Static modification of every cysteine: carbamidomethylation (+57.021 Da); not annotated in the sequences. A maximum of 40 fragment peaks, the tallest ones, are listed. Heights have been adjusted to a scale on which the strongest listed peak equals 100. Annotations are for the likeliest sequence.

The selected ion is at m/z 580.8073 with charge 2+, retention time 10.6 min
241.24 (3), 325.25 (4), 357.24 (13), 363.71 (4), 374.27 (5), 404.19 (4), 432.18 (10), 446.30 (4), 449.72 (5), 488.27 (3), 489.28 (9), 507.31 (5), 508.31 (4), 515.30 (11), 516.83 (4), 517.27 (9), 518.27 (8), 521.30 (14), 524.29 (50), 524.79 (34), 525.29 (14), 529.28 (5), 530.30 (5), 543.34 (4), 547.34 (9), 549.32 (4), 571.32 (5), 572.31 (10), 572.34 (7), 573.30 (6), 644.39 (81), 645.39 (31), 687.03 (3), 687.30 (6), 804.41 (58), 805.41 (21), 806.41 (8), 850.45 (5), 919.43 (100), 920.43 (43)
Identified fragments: y4 = 446.30, y5 = 547.34, y6 = 644.39, y7 = 804.41, y8 = 919.43, y9++ = 524.29, b3 = 357.24, b4 = 517.27, b9++ = 521.30, y5-H2O = 529.28, y5-NH3 = 530.30, y9-H2O++ = 515.30, a4 = 489.28, y6 isotope = 645.39, y7 isotope = 805.41, y8 isotope = 920.43
Best hit: LKDCPTGRIT
Estimated confidence: 99%
Mods: only the fixed ones
Chemical formula: C48H85N15O16S
Theoretical neutral mass: 1159.6019 Da
Matched intensity: 74%
Bond coverage: 7 of 9
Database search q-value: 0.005
From protein: Recoverin (RCVRN, P35243)
Organism: Homo sapiens
Precursor neutral mass: 1159.600 Da
Specificity: one end was not made by the enzyme

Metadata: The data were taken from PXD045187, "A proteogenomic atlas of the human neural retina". The sample was taken from Homo sapiens. Experimental condition: material: neural retina; clinical group: healthy (no visual impairment). Digestion: chymotrypsin. The measurements were made on timsTOF Pro 2. Fragment m/z values are accurate only to about 0.5.